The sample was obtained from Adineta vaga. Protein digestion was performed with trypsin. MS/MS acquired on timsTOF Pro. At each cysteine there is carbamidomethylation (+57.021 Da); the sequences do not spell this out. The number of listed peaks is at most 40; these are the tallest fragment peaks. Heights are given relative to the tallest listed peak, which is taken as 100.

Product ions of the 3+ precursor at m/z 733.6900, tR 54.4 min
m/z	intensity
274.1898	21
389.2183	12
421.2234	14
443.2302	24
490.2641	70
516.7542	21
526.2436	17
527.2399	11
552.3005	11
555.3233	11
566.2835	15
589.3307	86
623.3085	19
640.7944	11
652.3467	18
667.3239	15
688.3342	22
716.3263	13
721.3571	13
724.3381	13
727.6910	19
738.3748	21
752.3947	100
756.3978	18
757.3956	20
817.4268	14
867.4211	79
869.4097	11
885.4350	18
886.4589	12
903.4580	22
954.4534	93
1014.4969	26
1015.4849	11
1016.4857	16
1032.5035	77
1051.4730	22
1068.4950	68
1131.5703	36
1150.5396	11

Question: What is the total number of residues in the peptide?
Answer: 19 amino acid residues.

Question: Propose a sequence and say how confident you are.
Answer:
* ESKPLNSFEVNSDYVTDVR - very strong

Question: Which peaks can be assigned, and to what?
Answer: 752.3947 y6+; 954.4534 y8+; 589.3307 y5+; 867.4211 y7+; 1032.5035 b9+; 490.2641 y4+; 1068.4950 y9+; 1131.5703 b10+; 1014.4969 b9-H2O+; 443.2302 b8-H2O++; 903.4580 b8+; 688.3342 int PLNSFE; 1051.4730 y9-NH3+; 738.3748 b7-H2O+; 274.1898 y2+; 516.7542 b9++; 727.6910 precursor-H2O+++; 623.3085 b11++; 756.3978 b7+; 526.2436 y9-NH3++; 566.2835 b10++; 724.3381 b13++; 389.2183 y3+; 1150.5396 y10-NH3+; 1015.4849 b9-NH3+

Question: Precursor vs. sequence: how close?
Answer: Error in ppm: -0.4 (calculated m/z 733.6903).

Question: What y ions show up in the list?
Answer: y2, y3, y4, y5, y6, y7, y8 and y9.

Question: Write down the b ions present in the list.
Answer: b7, b8, b9, b10, b11 and b13.